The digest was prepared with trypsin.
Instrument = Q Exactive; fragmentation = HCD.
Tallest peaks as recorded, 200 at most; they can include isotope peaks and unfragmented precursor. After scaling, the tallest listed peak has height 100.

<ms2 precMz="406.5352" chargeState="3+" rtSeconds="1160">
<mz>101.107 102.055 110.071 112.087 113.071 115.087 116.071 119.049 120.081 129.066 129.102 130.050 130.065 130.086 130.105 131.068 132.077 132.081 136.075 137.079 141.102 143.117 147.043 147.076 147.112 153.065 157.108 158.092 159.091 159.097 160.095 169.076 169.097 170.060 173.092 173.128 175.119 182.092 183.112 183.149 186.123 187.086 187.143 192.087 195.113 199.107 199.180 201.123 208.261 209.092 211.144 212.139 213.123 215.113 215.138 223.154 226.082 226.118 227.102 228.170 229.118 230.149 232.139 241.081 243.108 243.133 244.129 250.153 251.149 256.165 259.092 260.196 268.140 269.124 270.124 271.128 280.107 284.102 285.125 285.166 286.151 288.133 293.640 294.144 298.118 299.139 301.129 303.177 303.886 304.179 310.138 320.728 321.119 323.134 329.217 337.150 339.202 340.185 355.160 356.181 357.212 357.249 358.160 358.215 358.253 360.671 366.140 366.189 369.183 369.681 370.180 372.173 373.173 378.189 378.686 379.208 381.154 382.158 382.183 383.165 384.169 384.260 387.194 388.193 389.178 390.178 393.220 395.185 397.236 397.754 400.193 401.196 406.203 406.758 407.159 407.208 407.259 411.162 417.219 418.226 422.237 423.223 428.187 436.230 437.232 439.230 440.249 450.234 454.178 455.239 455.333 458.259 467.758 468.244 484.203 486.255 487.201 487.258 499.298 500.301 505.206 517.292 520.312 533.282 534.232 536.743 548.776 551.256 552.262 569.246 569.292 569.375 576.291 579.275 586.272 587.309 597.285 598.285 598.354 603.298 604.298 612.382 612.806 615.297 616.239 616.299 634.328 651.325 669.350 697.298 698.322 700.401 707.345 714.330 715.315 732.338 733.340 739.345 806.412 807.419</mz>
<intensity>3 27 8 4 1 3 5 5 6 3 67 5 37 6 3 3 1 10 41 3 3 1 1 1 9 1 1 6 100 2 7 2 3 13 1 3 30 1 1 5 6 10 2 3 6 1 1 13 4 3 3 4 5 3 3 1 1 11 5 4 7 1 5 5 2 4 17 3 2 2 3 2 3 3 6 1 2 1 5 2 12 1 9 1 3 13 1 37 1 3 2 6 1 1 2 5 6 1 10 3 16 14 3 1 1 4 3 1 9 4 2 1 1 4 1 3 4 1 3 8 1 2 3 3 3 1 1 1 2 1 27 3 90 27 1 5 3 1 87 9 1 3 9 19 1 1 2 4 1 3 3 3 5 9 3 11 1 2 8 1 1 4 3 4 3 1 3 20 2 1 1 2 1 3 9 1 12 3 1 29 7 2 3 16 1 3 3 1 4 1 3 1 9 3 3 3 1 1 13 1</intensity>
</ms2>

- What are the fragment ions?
  175.12 is y1 +R | 303.18 is y2 +Q | 417.22 is y3 +N | 603.30 is y4 +W | 732.34 is y5 +E | 244.13 is b2 +KD | 357.21 is b3 +L | 486.26 is b4 +E | 615.30 is b5 +E | 157.11 is y1-H2O | 158.09 is y1-NH3 | 285.17 is y2-H2O | 286.15 is y2-NH3 | 400.19 is y3-NH3 | 586.27 is y4-NH3 | 293.64 is y4-NH3++ | 714.33 is y5-H2O | 715.32 is y5-NH3 | 358.16 is y5-NH3++ | 226.12 is b2-H2O | 227.10 is b2-NH3 | 339.20 is b3-H2O | 340.19 is b3-NH3 | 468.24 is b4-H2O | 597.29 is b5-H2O | 101.11 is a1 | 329.22 is a3 | 458.26 is a4 | 201.12 is DL-CO internal | 215.11 is NQ-CO internal | 215.14 is LE-CO internal | 229.12 is DL internal | 241.08 is EE-H2O internal | 243.11 is NQ internal | 243.13 is LE internal | 259.09 is EE internal | 301.13 is WN internal | 372.17 is LEE internal | 487.20 is DLEE internal | 102.06 is immonium E | 112.09 is immonium R-NH3 | 159.09 is immonium W | 159.10 is y1-NH3 isotope | 160.10 is immonium W isotope | 294.14 is y4-NH3++ isotope | 304.18 is y2 isotope | 358.22 is b3 isotope | 401.20 is y3-NH3 isotope | 418.23 is y3 isotope | 487.26 is b4 isotope | 598.29 is b5-H2O isotope | 604.30 is y4 isotope | 616.30 is b5 isotope | 733.34 is y5 isotope

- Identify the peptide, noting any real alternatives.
  KDLEEWNQR
How sure: almost certain

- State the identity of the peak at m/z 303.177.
  The peak at m/z 303.177 is y2: the last 2 residues (QR), charge 1+.

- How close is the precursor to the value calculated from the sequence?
  The theoretical m/z is 406.5352, which gives an error of +0.1 ppm.

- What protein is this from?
  Clathrin light chain B (CLTB, P09497), residues 134 to 142.

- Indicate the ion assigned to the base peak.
  Ion: immonium W. m/z: 159.091. Corresponds to the immonium ion of tryptophan.